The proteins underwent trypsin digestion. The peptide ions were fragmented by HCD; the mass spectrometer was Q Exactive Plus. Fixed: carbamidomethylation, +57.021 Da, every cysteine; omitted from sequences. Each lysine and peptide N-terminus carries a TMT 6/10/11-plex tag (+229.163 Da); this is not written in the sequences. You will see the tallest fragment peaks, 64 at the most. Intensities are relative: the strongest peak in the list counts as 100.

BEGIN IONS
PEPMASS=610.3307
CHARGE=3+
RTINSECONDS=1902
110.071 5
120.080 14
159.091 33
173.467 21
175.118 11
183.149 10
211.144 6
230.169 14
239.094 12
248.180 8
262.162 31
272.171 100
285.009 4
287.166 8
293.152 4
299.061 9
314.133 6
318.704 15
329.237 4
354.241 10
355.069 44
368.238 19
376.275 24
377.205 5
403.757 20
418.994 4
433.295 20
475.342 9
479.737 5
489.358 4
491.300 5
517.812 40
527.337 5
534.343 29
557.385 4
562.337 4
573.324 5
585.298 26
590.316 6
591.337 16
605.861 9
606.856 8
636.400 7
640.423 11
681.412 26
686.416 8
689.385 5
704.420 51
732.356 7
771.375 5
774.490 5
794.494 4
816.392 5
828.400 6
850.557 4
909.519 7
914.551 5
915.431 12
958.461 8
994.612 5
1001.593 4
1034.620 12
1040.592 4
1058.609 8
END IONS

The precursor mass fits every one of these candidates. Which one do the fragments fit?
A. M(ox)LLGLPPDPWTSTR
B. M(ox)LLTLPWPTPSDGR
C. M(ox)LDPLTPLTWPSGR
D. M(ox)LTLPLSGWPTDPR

The answer is D. The counts of b and y ions that match are 3 for A, 5 for B, 2 for C and 13 for D.

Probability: 99%
Identified fragments:
175.118: y1+
272.171: y2+
585.298: y5+
293.152: y5++
771.375: y6+
828.400: y7+
915.431: y8+
377.205: b1+
591.337: b3+
704.420: b4+
914.551: b6+
1001.593: b7+
1058.609: b8+
527.337: b3-CH4SO+
573.324: b3-H2O+
640.423: b4-CH4SO+
850.557: b6-CH4SO+
994.612: b8-CH4SO+
1040.592: b8-H2O+
314.133: PTD internal
159.091: W immonium
230.169: tag ion